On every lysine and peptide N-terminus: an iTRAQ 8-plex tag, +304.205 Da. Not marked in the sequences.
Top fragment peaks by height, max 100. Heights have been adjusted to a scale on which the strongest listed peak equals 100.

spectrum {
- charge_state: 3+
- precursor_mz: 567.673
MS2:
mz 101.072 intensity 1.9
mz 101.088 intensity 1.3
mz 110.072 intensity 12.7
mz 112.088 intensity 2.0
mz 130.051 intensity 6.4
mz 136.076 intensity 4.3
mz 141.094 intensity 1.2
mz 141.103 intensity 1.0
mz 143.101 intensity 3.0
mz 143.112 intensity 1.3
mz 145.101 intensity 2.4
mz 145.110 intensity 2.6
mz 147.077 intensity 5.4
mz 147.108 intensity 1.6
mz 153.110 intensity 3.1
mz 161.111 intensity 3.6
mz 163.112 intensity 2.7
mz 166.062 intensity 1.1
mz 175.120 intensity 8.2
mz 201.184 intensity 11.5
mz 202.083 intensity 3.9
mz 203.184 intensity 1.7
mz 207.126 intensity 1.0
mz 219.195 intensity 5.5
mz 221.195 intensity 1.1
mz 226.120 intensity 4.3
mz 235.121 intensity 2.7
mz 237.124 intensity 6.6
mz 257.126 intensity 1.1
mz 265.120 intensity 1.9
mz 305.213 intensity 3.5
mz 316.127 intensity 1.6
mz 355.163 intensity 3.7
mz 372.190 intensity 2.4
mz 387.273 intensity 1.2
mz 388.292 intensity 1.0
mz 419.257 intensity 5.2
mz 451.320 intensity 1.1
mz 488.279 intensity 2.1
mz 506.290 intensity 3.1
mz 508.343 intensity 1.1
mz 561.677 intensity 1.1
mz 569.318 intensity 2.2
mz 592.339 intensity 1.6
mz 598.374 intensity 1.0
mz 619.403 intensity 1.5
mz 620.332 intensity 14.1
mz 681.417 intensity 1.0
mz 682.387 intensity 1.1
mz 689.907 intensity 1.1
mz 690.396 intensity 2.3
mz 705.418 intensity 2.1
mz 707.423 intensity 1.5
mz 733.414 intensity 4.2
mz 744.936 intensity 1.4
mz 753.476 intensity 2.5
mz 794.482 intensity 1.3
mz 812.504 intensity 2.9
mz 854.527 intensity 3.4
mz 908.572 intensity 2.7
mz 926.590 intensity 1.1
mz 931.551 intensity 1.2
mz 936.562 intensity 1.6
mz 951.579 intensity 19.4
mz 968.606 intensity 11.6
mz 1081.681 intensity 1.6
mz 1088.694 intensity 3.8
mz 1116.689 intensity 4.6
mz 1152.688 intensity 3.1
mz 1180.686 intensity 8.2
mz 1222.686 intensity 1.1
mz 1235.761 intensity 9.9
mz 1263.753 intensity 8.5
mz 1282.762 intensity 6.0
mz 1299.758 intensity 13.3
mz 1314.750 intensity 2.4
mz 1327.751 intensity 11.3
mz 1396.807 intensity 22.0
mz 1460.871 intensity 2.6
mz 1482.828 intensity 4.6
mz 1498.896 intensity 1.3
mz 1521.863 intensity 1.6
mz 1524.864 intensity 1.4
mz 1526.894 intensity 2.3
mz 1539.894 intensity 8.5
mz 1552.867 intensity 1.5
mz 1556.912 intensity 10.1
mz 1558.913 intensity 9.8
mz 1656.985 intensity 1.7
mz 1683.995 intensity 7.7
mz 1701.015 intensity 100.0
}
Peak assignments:
y1 +R 175.120
y3 +VL 387.273
y8 968.606
y9 +I 1081.681
y10++ +N 598.374
y11 +S 1282.762
b1 +N 419.257
b2 +S 506.290
b3 +N 620.332
b4 +I 733.414
b9 1314.750
b11 +VL 1526.894
y6-NH3 753.476
y7-NH3 854.527
y8-NH3 951.579
b2-H2O 488.279
a3 592.339
a4 705.418
precursor-H2O+++ 561.677
precursor 1701.015
imm(R-NH3) 112.088
whole tag 305.213
Proposed peptides:
* NSNIPTNLRVLR [0.99]
Mods: only the fixed ones; Share of listed intensity explained: 43%; Cleavages seen: 6 of 11; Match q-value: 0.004; Taxon: Homo sapiens

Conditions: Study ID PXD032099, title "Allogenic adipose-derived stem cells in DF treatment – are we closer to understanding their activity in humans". The analysed material came from Homo sapiens. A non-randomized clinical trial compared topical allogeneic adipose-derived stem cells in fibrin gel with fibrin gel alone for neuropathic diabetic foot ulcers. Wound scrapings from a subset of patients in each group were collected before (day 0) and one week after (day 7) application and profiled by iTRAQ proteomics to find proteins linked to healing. Experimental condition: material: wound scraping; clinical group: neuropathic diabetic foot ulcer. Digested with trypsin. For these measurements the instrument was Q Exactive. The software merged each recognised isotope cluster into one peak at charge 1.